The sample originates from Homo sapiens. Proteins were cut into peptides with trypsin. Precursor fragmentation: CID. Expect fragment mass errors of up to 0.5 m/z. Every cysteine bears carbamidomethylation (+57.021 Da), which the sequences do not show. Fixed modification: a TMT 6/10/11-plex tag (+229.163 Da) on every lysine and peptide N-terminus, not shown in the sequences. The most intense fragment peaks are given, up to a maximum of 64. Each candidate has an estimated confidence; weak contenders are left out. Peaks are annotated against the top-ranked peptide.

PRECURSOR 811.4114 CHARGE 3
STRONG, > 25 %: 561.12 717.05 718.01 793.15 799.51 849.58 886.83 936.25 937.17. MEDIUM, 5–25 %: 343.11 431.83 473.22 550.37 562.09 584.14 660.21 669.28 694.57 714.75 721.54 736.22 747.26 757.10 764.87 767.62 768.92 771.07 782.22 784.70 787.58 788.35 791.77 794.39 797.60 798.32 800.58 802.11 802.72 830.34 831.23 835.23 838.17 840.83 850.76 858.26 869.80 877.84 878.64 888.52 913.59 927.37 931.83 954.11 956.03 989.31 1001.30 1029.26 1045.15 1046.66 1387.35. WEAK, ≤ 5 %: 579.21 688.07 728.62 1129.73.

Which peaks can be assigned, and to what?
- y(4)+, 561.12
- y(5)+, 660.21
- y(6)+, 717.05
- y(7)+, 830.34
- y(13)++, 782.22
- y(14)++, 838.17
- b(1)+, 343.11
- b(10)+, 1387.35
- b(10)++, 694.57
- b(12)++, 802.11
- b(13)++, 858.26
- b(14)++, 886.83
- b(15)++, 936.25
- b(16)++, 1001.30
- b(18)++, 1129.73
- b(12)-H2O++, 793.15
- b(13)-H2O++, 849.58
- b(14)-H2O++, 877.84
- b(15)-H2O++, 927.37
- y(18)++ or y(9)+, 1045.15
- y(4)+ M+1, 562.09
- y(7)+ M+1, 831.23

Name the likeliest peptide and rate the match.
- IPETSLDCLENTLGVEEQR	99%

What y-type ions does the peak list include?
y4, y5, y6, y7, y13 and y14.

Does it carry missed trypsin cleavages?
None present.

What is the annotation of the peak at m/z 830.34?
The m/z 830.34 peak is y(7)+, meaning the last 7 residues (LGVEEQR), charge 1+.

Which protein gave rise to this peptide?
Dynamin-binding protein (DNMBP, Q6XZF7), residues 320 to 338.